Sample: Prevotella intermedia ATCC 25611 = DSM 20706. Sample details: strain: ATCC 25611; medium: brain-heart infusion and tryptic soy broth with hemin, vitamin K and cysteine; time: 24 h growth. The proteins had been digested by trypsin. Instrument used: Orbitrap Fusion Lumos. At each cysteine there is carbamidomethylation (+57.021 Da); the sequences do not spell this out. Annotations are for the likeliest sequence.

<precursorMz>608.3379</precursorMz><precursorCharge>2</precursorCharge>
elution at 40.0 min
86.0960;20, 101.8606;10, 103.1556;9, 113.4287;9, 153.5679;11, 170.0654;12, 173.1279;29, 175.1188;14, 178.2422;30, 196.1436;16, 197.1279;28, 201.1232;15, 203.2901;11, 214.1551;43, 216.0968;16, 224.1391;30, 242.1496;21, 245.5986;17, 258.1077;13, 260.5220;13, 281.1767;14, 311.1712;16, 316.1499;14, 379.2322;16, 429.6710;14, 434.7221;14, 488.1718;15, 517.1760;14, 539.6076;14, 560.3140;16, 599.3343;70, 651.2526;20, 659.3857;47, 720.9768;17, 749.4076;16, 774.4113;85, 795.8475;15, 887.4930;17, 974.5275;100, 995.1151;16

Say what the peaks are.
175.1188,y1
560.3140,y5
659.3857,y6
774.4113,y7
887.4930,y8
974.5275,y9
242.1496,b2
224.1391,b2-H2O
311.1712,b3-H2O
214.1551,a2
599.3343,parent-H2O++
173.1279,internal-LS-CO
201.1232,internal-LS
316.1499,internal-SID
86.0960,immonium L/I

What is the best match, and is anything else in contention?
1) QLSIDVNALSR	secure, 99%